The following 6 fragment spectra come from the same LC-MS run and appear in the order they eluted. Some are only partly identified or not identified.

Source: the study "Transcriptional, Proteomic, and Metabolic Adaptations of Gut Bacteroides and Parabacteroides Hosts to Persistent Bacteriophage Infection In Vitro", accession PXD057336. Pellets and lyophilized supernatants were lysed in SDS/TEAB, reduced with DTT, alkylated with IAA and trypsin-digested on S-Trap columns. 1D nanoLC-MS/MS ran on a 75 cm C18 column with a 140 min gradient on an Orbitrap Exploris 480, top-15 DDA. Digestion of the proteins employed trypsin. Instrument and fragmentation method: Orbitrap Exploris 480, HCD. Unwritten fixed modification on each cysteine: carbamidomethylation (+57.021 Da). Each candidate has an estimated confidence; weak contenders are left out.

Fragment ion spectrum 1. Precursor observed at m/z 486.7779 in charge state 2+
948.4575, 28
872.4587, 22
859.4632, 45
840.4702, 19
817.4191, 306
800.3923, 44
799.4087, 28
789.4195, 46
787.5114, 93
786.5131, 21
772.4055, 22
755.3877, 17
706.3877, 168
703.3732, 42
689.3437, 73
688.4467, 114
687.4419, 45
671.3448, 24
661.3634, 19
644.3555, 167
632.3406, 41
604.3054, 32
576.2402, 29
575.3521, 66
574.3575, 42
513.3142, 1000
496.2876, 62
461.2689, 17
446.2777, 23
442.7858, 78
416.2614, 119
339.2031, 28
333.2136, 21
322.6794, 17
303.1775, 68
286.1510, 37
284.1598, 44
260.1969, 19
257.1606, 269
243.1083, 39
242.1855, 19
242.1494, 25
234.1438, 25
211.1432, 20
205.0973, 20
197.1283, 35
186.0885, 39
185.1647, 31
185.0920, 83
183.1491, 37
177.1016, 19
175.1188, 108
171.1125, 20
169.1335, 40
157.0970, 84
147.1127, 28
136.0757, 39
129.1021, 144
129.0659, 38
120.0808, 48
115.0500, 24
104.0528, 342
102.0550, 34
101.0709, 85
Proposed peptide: IGVVNLSDR
Conf.: good, 90%
Explained peaks:
948.4575, 28 "n/a"
872.4587, 22 "n/a"
859.4632, 45 "y_8"
840.4702, 19 "n/a"
817.4191, 306 "n/a"
800.3923, 44 "n/a"
799.4087, 28 "n/a"
789.4195, 46 "n/a"
787.5114, 93 "n/a"
786.5131, 21 "n/a"
772.4055, 22 "n/a"
755.3877, 17 "n/a"
706.3877, 168 "n/a"
703.3732, 42 "y_6"
689.3437, 73 "n/a"
688.4467, 114 "n/a"
687.4419, 45 "n/a"
671.3448, 24 "n/a"
661.3634, 19 "n/a"
644.3555, 167 "n/a"
632.3406, 41 "n/a"
604.3054, 32 "y_5"
576.2402, 29 "n/a"
575.3521, 66 "n/a"
574.3575, 42 "n/a"
513.3142, 1000 "n/a"
496.2876, 62 "n/a"
461.2689, 17 "n/a"
446.2777, 23 "n/a"
442.7858, 78 "n/a"
416.2614, 119 "n/a"
339.2031, 28 "n/a"
333.2136, 21 "n/a"
322.6794, 17 "n/a"
303.1775, 68 "n/a"
286.1510, 37 "n/a"
284.1598, 44 "n/a"
260.1969, 19 "n/a"
257.1606, 269 "n/a"
243.1083, 39 "n/a"
242.1855, 19 "a_3"
242.1494, 25 "n/a"
234.1438, 25 "n/a"
211.1432, 20 "n/a"
205.0973, 20 "n/a"
197.1283, 35 "n/a"
186.0885, 39 "n/a"
185.1647, 31 "n/a"
185.0920, 83 "n/a"
183.1491, 37 "n/a"
177.1016, 19 "n/a"
175.1188, 108 "y_1"
171.1125, 20 "b_2"
169.1335, 40 "n/a"
157.0970, 84 "n/a"
147.1127, 28 "n/a"
136.0757, 39 "n/a"
129.1021, 144 "n/a"
129.0659, 38 "n/a"
120.0808, 48 "n/a"
115.0500, 24 "n/a"
104.0528, 342 "n/a"
102.0550, 34 "n/a"
101.0709, 85 "n/a"
Likely co-fragmented peptide: SPVILQVSK, 2+, precursor 485.80. Ions: y_1 147.1127, b_2 185.0920, y_2 234.1438, b_3 284.1598, y_3 333.2136, y_4 461.2689, y_5 574.3575, y_6 687.4419, y_7 786.5131

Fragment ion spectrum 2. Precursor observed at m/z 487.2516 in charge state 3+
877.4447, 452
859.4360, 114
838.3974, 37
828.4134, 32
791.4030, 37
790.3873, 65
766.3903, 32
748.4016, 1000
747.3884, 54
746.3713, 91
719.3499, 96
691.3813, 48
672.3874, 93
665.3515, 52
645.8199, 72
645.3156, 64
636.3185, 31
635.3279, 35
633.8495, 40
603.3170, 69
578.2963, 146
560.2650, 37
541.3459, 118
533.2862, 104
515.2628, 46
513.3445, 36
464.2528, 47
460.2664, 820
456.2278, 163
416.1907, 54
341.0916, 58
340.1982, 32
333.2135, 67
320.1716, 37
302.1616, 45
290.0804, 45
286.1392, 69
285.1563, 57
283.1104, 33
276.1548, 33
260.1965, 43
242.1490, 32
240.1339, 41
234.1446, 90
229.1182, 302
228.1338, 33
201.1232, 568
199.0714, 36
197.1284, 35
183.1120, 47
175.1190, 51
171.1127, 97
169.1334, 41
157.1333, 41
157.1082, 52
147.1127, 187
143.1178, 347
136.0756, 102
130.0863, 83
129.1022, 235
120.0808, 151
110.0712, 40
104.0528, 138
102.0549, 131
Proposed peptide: GIAVTDHGNMFGIK
Conf.: good, 90%
Explained peaks:
877.4447, 452 "n/a"
859.4360, 114 "n/a"
838.3974, 37 "n/a"
828.4134, 32 "n/a"
791.4030, 37 "n/a"
790.3873, 65 "n/a"
766.3903, 32 "y_7"
748.4016, 1000 "n/a"
747.3884, 54 "n/a"
746.3713, 91 "n/a"
719.3499, 96 "n/a"
691.3813, 48 "n/a"
672.3874, 93 "n/a"
665.3515, 52 "n/a"
645.8199, 72 "y_12++ M+1"
645.3156, 64 "y_12++"
636.3185, 31 "y_12-H2O++"
635.3279, 35 "n/a"
633.8495, 40 "n/a"
603.3170, 69 "n/a"
578.2963, 146 "y_5-NH3"
560.2650, 37 "y_10++"
541.3459, 118 "n/a"
533.2862, 104 "n/a"
515.2628, 46 "n/a"
513.3445, 36 "n/a"
464.2528, 47 "n/a"
460.2664, 820 "n/a"
456.2278, 163 "n/a"
416.1907, 54 "n/a"
341.0916, 58 "n/a"
340.1982, 32 "n/a"
333.2135, 67 "n/a"
320.1716, 37 "n/a"
302.1616, 45 "n/a"
290.0804, 45 "n/a"
286.1392, 69 "n/a"
285.1563, 57 "n/a"
283.1104, 33 "n/a"
276.1548, 33 "n/a"
260.1965, 43 "y_2"
242.1490, 32 "b_3"
240.1339, 41 "n/a"
234.1446, 90 "n/a"
229.1182, 302 "n/a"
228.1338, 33 "n/a"
201.1232, 568 "n/a"
199.0714, 36 "n/a"
197.1284, 35 "n/a"
183.1120, 47 "n/a"
175.1190, 51 "n/a"
171.1127, 97 "b_2"
169.1334, 41 "n/a"
157.1333, 41 "n/a"
157.1082, 52 "n/a"
147.1127, 187 "y_1"
143.1178, 347 "a_2"
136.0756, 102 "n/a"
130.0863, 83 "y_1-NH3"
129.1022, 235 "y_1-H2O"
120.0808, 151 "F immonium"
110.0712, 40 "H immonium"
104.0528, 138 "M immonium"
102.0549, 131 "n/a"

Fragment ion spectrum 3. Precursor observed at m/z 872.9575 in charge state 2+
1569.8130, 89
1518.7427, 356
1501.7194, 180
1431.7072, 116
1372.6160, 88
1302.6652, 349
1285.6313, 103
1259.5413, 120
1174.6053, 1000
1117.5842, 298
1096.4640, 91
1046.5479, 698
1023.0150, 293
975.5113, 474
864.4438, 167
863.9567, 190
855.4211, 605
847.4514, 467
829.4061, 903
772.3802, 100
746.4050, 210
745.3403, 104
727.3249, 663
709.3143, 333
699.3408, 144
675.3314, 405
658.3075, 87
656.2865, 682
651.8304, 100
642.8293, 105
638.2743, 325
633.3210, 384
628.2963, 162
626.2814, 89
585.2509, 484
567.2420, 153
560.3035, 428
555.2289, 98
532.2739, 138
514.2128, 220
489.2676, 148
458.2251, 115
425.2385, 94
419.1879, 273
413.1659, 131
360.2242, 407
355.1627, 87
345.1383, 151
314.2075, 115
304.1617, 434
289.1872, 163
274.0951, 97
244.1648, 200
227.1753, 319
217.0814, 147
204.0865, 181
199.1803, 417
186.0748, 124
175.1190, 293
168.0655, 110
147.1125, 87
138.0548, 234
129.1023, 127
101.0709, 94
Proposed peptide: ILSEQGAAQTLTIDER
Conf.: firm, 99%
Explained peaks:
1569.8130, 89 "n/a"
1518.7427, 356 "y_14"
1501.7194, 180 "y_14-NH3"
1431.7072, 116 "y_13"
1372.6160, 88 "n/a"
1302.6652, 349 "y_12"
1285.6313, 103 "y_12-NH3"
1259.5413, 120 "n/a"
1174.6053, 1000 "y_11"
1117.5842, 298 "y_10"
1096.4640, 91 "n/a"
1046.5479, 698 "y_9"
1023.0150, 293 "n/a"
975.5113, 474 "y_8"
864.4438, 167 "precursor-NH3++"
863.9567, 190 "precursor-H2O++"
855.4211, 605 "n/a"
847.4514, 467 "y_7"
829.4061, 903 "n/a"
772.3802, 100 "n/a"
746.4050, 210 "y_6"
745.3403, 104 "n/a"
727.3249, 663 "n/a"
709.3143, 333 "n/a"
699.3408, 144 "n/a"
675.3314, 405 "n/a"
658.3075, 87 "n/a"
656.2865, 682 "n/a"
651.8304, 100 "y_12++"
642.8293, 105 "y_12-H2O++"
638.2743, 325 "n/a"
633.3210, 384 "y_5"
628.2963, 162 "n/a"
626.2814, 89 "n/a"
585.2509, 484 "n/a"
567.2420, 153 "n/a"
560.3035, 428 "n/a"
555.2289, 98 "n/a"
532.2739, 138 "y_4"
514.2128, 220 "n/a"
489.2676, 148 "n/a"
458.2251, 115 "int. LSEQ"
425.2385, 94 "b_4-H2O"
419.1879, 273 "y_3"
413.1659, 131 "n/a"
360.2242, 407 "n/a"
355.1627, 87 "n/a"
345.1383, 151 "int. SEQ"
314.2075, 115 "b_3"
304.1617, 434 "y_2"
289.1872, 163 "n/a"
274.0951, 97 "n/a"
244.1648, 200 "n/a"
227.1753, 319 "b_2"
217.0814, 147 "int. SE"
204.0865, 181 "n/a"
199.1803, 417 "a_2"
186.0748, 124 "n/a"
175.1190, 293 "y_1"
168.0655, 110 "n/a"
147.1125, 87 "n/a"
138.0548, 234 "n/a"
129.1023, 127 "n/a"
101.0709, 94 "Q immonium"

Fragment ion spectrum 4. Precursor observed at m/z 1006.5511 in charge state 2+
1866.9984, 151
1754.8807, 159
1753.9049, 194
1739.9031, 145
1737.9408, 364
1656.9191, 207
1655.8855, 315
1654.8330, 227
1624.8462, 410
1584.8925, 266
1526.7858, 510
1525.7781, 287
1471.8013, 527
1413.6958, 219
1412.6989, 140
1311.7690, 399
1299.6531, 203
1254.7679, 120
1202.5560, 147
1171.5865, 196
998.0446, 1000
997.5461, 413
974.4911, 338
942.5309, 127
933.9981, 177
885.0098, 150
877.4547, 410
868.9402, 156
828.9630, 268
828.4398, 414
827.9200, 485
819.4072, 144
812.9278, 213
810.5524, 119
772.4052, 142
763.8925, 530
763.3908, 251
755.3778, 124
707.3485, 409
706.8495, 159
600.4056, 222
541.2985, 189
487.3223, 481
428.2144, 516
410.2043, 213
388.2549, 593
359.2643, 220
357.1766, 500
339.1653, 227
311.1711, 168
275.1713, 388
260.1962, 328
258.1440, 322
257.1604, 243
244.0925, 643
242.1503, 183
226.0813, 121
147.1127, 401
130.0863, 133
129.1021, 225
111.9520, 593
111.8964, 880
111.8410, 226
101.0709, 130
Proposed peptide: ENIALCGSSNRPIIVLQK
Conf.: firm, 99%
Explained peaks:
1866.9984, 151 "n/a"
1754.8807, 159 "n/a"
1753.9049, 194 "n/a"
1739.9031, 145 "n/a"
1737.9408, 364 "b_16"
1656.9191, 207 "n/a"
1655.8855, 315 "n/a"
1654.8330, 227 "n/a"
1624.8462, 410 "b_15"
1584.8925, 266 "y_14"
1526.7858, 510 "b_14 M+1"
1525.7781, 287 "b_14"
1471.8013, 527 "y_13"
1413.6958, 219 "n/a"
1412.6989, 140 "b_13"
1311.7690, 399 "y_12"
1299.6531, 203 "n/a"
1254.7679, 120 "n/a"
1202.5560, 147 "b_11"
1171.5865, 196 "n/a"
998.0446, 1000 "precursor-NH3++"
997.5461, 413 "precursor-H2O++"
974.4911, 338 "n/a"
942.5309, 127 "n/a"
933.9981, 177 "n/a"
885.0098, 150 "y_16++"
877.4547, 410 "n/a"
868.9402, 156 "n/a"
828.9630, 268 "n/a"
828.4398, 414 "n/a"
827.9200, 485 "n/a"
819.4072, 144 "n/a"
812.9278, 213 "b_15++"
810.5524, 119 "y_7"
772.4052, 142 "n/a"
763.8925, 530 "n/a"
763.3908, 251 "b_14++"
755.3778, 124 "n/a"
707.3485, 409 "n/a"
706.8495, 159 "b_13++"
600.4056, 222 "y_5"
541.2985, 189 "b_5"
487.3223, 481 "y_4"
428.2144, 516 "b_4"
410.2043, 213 "b_4-H2O"
388.2549, 593 "y_3"
359.2643, 220 "n/a"
357.1766, 500 "b_3"
339.1653, 227 "b_3-H2O"
311.1711, 168 "n/a"
275.1713, 388 "y_2"
260.1962, 328 "n/a"
258.1440, 322 "y_2-NH3"
257.1604, 243 "y_2-H2O"
244.0925, 643 "b_2"
242.1503, 183 "int. LQ"
226.0813, 121 "b_2-H2O"
147.1127, 401 "y_1"
130.0863, 133 "y_1-NH3"
129.1021, 225 "y_1-H2O"
111.9520, 593 "n/a"
111.8964, 880 "n/a"
111.8410, 226 "n/a"
101.0709, 130 "Q immonium"
Likely co-fragmented peptide: MGGQLGGDRVTVQNLQVLK, 2+, precursor 1007.05. Ions: y_2 260.1962, y_3 359.2643, b_12 1171.5865, b_13 1299.6531, b_14 1413.6958, b_16 1654.8330, b_17 1753.9049

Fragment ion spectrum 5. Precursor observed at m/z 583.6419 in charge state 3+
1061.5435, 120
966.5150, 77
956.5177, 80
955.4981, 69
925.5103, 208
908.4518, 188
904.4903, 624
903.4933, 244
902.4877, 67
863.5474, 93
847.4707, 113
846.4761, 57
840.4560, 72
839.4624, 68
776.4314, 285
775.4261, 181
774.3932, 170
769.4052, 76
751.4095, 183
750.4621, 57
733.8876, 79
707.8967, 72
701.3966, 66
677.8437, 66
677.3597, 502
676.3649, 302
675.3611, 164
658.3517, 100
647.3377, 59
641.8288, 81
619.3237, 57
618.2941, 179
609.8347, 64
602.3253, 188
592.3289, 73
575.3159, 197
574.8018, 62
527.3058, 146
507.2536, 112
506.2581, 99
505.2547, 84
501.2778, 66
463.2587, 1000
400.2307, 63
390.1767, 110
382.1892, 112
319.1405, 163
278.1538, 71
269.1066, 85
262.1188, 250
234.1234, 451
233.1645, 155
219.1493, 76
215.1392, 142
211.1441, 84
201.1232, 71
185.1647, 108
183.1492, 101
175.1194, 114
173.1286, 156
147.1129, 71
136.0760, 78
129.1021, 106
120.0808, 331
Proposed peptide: MHIPIIGNGDVTTPQR
Conf.: good, 90%
Explained peaks:
1061.5435, 120 "n/a"
966.5150, 77 "n/a"
956.5177, 80 "n/a"
955.4981, 69 "n/a"
925.5103, 208 "n/a"
908.4518, 188 "n/a"
904.4903, 624 "n/a"
903.4933, 244 "n/a"
902.4877, 67 "n/a"
863.5474, 93 "n/a"
847.4707, 113 "n/a"
846.4761, 57 "n/a"
840.4560, 72 "n/a"
839.4624, 68 "n/a"
776.4314, 285 "n/a"
775.4261, 181 "n/a"
774.3932, 170 "n/a"
769.4052, 76 "n/a"
751.4095, 183 "n/a"
750.4621, 57 "n/a"
733.8876, 79 "n/a"
707.8967, 72 "n/a"
701.3966, 66 "y_6"
677.8437, 66 "n/a"
677.3597, 502 "n/a"
676.3649, 302 "n/a"
675.3611, 164 "n/a"
658.3517, 100 "n/a"
647.3377, 59 "n/a"
641.8288, 81 "n/a"
619.3237, 57 "n/a"
618.2941, 179 "n/a"
609.8347, 64 "n/a"
602.3253, 188 "y_5"
592.3289, 73 "b_5"
575.3159, 197 "n/a"
574.8018, 62 "n/a"
527.3058, 146 "n/a"
507.2536, 112 "n/a"
506.2581, 99 "n/a"
505.2547, 84 "n/a"
501.2778, 66 "y_4"
463.2587, 1000 "n/a"
400.2307, 63 "y_3"
390.1767, 110 "n/a"
382.1892, 112 "b_3"
319.1405, 163 "n/a"
278.1538, 71 "n/a"
269.1066, 85 "b_2"
262.1188, 250 "n/a"
234.1234, 451 "n/a"
233.1645, 155 "n/a"
219.1493, 76 "n/a"
215.1392, 142 "n/a"
211.1441, 84 "n/a"
201.1232, 71 "n/a"
185.1647, 108 "n/a"
183.1492, 101 "n/a"
175.1194, 114 "y_1"
173.1286, 156 "n/a"
147.1129, 71 "n/a"
136.0760, 78 "n/a"
129.1021, 106 "n/a"
120.0808, 331 "n/a"
Likely co-fragmented peptide: NFGAVGIGLCR, 2+, precursor 582.30. Ions: b_2 262.1188, b_3 319.1405, b_4 390.1767, y_4 505.2547, y_6 675.3611, y_9 902.4877

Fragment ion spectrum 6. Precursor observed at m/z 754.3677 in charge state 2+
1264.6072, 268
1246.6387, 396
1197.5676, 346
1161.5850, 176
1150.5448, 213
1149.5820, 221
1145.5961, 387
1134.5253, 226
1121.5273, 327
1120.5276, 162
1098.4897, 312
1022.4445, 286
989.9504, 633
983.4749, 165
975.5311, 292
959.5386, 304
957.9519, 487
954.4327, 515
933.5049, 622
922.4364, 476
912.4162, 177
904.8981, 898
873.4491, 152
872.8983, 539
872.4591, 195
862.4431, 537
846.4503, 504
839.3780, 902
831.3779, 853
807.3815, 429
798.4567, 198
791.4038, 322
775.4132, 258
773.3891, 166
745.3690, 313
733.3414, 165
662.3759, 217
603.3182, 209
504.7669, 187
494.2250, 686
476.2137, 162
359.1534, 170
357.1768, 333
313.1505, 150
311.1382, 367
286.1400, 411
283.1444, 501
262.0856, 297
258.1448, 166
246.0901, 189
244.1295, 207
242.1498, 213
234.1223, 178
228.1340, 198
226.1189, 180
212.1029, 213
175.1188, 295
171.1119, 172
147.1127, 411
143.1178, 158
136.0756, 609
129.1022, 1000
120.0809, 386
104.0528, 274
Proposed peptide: M[+15.9949]NTGEIAEGAMVLR
Conf.: tentative, 50%
Lower-ranked matches: MNTGEIAEGAM[+15.9949]VLR [tentative, 40%]
Localization is not certain.
Explained peaks (top candidate):
1264.6072, 268 "n/a"
1246.6387, 396 "y_12"
1197.5676, 346 "n/a"
1161.5850, 176 "n/a"
1150.5448, 213 "n/a"
1149.5820, 221 "n/a"
1145.5961, 387 "y_11"
1134.5253, 226 "n/a"
1121.5273, 327 "n/a"
1120.5276, 162 "n/a"
1098.4897, 312 "n/a"
1022.4445, 286 "n/a"
989.9504, 633 "n/a"
983.4749, 165 "n/a"
975.5311, 292 "n/a"
959.5386, 304 "y_9"
957.9519, 487 "n/a"
954.4327, 515 "n/a"
933.5049, 622 "n/a"
922.4364, 476 "n/a"
912.4162, 177 "n/a"
904.8981, 898 "n/a"
873.4491, 152 "n/a"
872.8983, 539 "n/a"
872.4591, 195 "n/a"
862.4431, 537 "n/a"
846.4503, 504 "y_8"
839.3780, 902 "n/a"
831.3779, 853 "n/a"
807.3815, 429 "n/a"
798.4567, 198 "n/a"
791.4038, 322 "n/a"
775.4132, 258 "y_7"
773.3891, 166 "n/a"
745.3690, 313 "n/a"
733.3414, 165 "n/a"
662.3759, 217 "n/a"
603.3182, 209 "n/a"
504.7669, 187 "n/a"
494.2250, 686 "n/a"
476.2137, 162 "n/a"
359.1534, 170 "n/a"
357.1768, 333 "n/a"
313.1505, 150 "n/a"
311.1382, 367 "n/a"
286.1400, 411 "n/a"
283.1444, 501 "n/a"
262.0856, 297 "b_2"
258.1448, 166 "n/a"
246.0901, 189 "n/a"
244.1295, 207 "n/a"
242.1498, 213 "n/a"
234.1223, 178 "n/a"
228.1340, 198 "n/a"
226.1189, 180 "n/a"
212.1029, 213 "n/a"
175.1188, 295 "y_1"
171.1119, 172 "n/a"
147.1127, 411 "n/a"
143.1178, 158 "n/a"
136.0756, 609 "n/a"
129.1022, 1000 "n/a"
120.0809, 386 "n/a"
104.0528, 274 "M immonium"